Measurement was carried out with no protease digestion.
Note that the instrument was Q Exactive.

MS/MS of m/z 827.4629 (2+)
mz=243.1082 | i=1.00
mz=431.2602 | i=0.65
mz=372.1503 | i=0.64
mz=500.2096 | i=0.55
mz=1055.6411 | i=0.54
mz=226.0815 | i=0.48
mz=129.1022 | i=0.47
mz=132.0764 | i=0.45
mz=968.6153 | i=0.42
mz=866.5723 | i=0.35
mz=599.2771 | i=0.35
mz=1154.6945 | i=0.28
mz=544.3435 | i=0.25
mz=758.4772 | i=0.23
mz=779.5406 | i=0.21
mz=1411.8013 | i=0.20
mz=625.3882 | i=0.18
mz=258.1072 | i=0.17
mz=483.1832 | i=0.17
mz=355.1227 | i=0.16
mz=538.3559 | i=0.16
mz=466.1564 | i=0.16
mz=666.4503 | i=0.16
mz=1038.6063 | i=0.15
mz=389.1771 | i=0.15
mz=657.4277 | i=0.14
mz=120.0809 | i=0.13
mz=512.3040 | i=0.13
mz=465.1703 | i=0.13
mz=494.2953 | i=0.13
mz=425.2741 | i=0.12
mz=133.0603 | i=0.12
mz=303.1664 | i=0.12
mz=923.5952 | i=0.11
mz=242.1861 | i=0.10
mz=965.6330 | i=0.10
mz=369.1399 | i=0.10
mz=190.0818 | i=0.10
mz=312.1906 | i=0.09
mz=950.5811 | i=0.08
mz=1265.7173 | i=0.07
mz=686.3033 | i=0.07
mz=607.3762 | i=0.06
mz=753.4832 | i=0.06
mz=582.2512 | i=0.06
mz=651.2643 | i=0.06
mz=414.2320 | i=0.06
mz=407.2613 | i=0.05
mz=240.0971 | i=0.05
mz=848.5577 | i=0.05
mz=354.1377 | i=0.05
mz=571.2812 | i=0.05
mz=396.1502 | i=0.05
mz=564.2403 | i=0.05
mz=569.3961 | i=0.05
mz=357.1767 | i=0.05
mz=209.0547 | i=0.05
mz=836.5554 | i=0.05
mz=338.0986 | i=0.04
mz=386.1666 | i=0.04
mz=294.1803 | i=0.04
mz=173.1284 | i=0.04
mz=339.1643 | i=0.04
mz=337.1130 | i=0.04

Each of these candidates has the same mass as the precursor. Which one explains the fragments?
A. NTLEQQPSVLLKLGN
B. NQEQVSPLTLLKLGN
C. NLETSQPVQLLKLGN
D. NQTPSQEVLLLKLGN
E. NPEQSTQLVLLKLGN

B; NQEQVSPLTLLKLGN. The counts of b and y ions that match are 6 for A, 15 for B, 7 for C, 8 for D and 6 for E.

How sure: secure, 99%
Ion assignments: y1 133.0603 | y2 190.0818 | b2-NH3 226.0815 | internal-QE-H2O 240.0971 | internal-LK 242.1861 | b2 243.1082 | internal-QE 258.1072 | internal-PLT-H2O 294.1803 | y3 303.1664 | internal-PLT 312.1906 | internal-EQV-H2O 339.1643 | b3-H2O 354.1377 | b3-NH3 355.1227 | internal-EQV 357.1767 | b3 372.1503 | internal-QEQ 386.1666 | y4-NH3 414.2320 | internal-PLTL 425.2741 | y4 431.2602 | b4-NH3 483.1832 | b4 500.2096 | internal-PLTLL 538.3559 | y5 544.3435 | a5 571.2812 | b5-NH3 582.2512 | b5 599.2771 | y6 657.4277 | internal-PLTLLK 666.4503 | b6 686.3033 | y7 758.4772 | y9 968.6153 | y10 1055.6411 | y13 1411.8013